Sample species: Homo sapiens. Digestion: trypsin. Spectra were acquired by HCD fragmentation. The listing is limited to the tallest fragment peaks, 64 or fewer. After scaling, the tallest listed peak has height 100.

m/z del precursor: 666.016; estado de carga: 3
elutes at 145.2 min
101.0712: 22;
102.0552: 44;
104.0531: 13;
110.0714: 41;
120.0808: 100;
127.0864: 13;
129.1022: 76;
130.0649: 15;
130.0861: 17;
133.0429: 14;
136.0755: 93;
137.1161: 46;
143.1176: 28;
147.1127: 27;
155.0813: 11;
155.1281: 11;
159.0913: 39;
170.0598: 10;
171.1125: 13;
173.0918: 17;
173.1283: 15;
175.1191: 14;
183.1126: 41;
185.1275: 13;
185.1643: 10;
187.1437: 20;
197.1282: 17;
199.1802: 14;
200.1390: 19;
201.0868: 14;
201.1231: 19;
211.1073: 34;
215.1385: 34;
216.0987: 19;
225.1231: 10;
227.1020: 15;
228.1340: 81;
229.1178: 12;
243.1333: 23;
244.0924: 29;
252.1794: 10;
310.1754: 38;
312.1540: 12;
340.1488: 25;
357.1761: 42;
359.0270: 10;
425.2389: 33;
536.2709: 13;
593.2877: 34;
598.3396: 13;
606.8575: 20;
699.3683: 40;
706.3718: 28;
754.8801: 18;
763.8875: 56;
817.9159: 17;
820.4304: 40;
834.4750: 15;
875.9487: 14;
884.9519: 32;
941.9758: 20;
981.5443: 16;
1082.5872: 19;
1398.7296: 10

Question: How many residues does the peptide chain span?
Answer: The peptide has 17 residues.

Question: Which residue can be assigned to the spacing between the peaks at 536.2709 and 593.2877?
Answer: The gap is 57.0168, which matches glycine (G), residue mass 57.0215.

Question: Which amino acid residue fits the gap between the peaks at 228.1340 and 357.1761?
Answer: The gap comes to 129.0421. The residue that fits is glutamate (E), residue mass 129.0426.

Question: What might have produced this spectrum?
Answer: LNELESDLTFKIGPEYK (0.99)

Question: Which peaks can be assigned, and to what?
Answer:
ion	m/z
y1	147.1127
y2	310.1754
y4	536.2709
y5	593.2877
y6	706.3718
y7	834.4750
y8	981.5443
y9	1082.5872
y10(2+)	598.3396
y12(2+)	699.3683
y13(2+)	763.8875
y14(2+)	820.4304
y15(2+)	884.9519
y16(2+)	941.9758
b2	228.1340
b3	357.1761
y1-18	129.1022
y1-17	130.0861
y13-18(2+)	754.8801
y15-18(2+)	875.9487
b2-17	211.1073
b3-17	340.1488
a2	200.1390
internal GP-28	127.0864
internal IG-28	143.1176
internal GP	155.0813
internal IG	171.1125
internal LT-28	187.1437
internal LT-18	197.1282
internal DL-28	201.1231
internal LT	215.1385
internal NE-28	216.0987
internal EL-18	225.1231
internal PE	227.1020
internal DL	229.1178
internal EL	243.1333
internal NE	244.0924
immonium E	102.0552
immonium F	120.0808
immonium Y	136.0755

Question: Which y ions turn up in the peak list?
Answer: y1, y2, y4, y5, y6, y7, y8, y9, y10, y12, y13, y14, y15 and y16.

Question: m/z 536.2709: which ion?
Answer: What appears at m/z 536.2709 is y4, namely the last 4 residues (PEYK), charge 1+.

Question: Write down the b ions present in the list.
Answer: b2 and b3.

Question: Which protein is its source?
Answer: Pyridoxal-dependent decarboxylase domain-containing protein 1 (PDXDC1, Q6P996), residues 552 to 568.